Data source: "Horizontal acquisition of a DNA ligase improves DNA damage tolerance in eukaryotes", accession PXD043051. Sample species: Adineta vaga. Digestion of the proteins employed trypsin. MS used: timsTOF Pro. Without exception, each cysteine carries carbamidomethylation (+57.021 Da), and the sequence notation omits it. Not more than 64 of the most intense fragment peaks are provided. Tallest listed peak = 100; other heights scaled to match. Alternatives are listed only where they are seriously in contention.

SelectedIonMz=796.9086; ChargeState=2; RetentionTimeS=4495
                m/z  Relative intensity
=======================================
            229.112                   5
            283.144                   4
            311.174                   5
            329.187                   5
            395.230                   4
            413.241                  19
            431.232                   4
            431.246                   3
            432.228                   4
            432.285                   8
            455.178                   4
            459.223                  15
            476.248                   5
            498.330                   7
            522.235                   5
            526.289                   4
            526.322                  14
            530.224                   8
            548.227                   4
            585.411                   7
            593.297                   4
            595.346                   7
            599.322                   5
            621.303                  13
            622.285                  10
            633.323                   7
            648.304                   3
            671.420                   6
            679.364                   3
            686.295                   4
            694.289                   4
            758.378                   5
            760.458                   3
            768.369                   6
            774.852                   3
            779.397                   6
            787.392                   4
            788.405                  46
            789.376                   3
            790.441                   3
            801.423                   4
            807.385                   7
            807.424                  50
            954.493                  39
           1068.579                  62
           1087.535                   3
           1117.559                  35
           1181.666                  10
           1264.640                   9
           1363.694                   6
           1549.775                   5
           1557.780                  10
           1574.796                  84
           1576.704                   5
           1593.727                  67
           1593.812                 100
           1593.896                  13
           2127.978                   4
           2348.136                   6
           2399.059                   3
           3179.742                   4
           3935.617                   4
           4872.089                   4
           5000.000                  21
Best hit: QTVFYFPDYATIK
Probability correct: 0.50
Lower-ranked matches: QTVFYFPDYATLK - 0.50
I/L variants: identical fragment masses.
Interpreted peaks (best match):
m/z 807.424: y7
m/z 788.405: p-NH3^2
m/z 954.493: y8
m/z 1117.559: y9
m/z 459.223: b4-NH3
m/z 621.303: b5-H2O
m/z 622.285: b5-NH3
m/z 1264.640: y10
m/z 432.285: y4
m/z 595.346: y5
m/z 768.369: b6-H2O
m/z 1363.694: y11
m/z 311.174: b3-H2O
m/z 476.248: b4
m/z 329.187: b3